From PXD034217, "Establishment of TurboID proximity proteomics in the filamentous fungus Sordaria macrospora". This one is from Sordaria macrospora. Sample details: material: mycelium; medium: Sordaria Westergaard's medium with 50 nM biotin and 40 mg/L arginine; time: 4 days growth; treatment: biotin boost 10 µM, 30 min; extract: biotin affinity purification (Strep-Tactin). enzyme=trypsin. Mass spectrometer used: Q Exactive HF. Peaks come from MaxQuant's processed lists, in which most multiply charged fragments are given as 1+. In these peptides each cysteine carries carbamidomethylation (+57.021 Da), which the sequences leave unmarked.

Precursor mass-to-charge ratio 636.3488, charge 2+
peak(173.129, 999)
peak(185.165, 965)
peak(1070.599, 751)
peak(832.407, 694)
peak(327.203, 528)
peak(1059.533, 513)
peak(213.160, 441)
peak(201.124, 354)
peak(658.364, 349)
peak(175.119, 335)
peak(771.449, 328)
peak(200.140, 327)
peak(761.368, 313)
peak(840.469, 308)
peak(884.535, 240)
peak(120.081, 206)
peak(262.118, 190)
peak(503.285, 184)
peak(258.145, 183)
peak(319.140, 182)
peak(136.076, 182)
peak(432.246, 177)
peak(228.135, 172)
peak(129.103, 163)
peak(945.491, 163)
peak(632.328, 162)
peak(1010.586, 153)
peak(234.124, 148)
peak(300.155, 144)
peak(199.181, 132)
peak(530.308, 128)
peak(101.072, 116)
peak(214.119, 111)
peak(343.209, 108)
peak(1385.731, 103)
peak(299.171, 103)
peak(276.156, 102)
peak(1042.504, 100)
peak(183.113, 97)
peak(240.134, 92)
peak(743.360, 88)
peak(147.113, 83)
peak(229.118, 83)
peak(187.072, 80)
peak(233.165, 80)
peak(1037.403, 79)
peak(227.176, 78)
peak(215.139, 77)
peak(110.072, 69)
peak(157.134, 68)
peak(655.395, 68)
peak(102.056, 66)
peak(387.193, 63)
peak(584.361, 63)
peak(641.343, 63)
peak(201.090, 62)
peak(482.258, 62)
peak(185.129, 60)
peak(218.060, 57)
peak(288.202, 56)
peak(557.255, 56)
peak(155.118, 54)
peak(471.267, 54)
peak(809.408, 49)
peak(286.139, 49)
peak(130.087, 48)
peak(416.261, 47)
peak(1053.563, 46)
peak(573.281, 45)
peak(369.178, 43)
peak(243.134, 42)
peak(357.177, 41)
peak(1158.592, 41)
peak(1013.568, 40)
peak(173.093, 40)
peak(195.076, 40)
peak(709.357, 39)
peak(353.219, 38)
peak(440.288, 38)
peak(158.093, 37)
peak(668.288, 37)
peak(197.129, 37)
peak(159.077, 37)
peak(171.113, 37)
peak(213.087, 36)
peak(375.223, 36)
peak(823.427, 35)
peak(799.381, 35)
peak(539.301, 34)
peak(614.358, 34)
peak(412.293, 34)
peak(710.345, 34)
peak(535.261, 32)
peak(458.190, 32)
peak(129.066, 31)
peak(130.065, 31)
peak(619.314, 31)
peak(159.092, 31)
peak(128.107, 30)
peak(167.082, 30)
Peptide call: LVNLAEEAGVEK - 99%
Modifications: none
Error: +4.8 ppm
Explained intensity: 39%
Bond coverage: 11 of 11
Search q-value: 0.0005
Protein: Glucose-6-phosphate isomerase (SMACR_00816, A0A8S9A3C7)
Protein positions: 77-88
Interpreted peaks:
* 102.056 = E immonium
* 129.103 = y(1)-H2O
* 130.087 = y(1)-NH3
* 147.113 = y(1)
* 185.165 = a(2)
* 213.160 = b(2)
* 228.135 = int. AGV
* 258.145 = y(2)-H2O
* 276.156 = y(2)
* 286.139 = int. GVE
* 299.171 = int. NLA
* 327.203 = b(3)
* 357.177 = int. EAGV
* 375.223 = y(3)
* 412.293 = a(4)
* 432.246 = y(4)
* 440.288 = b(4)
* 503.285 = y(5)
* 632.328 = y(6)
* 743.360 = y(7)-H2O
* 761.368 = y(7)
* 823.427 = b(8)-NH3
* 832.407 = y(8)
* 945.491 = y(9)
* 1042.504 = y(10)-NH3
* 1059.533 = y(10)
* 1158.592 = y(11)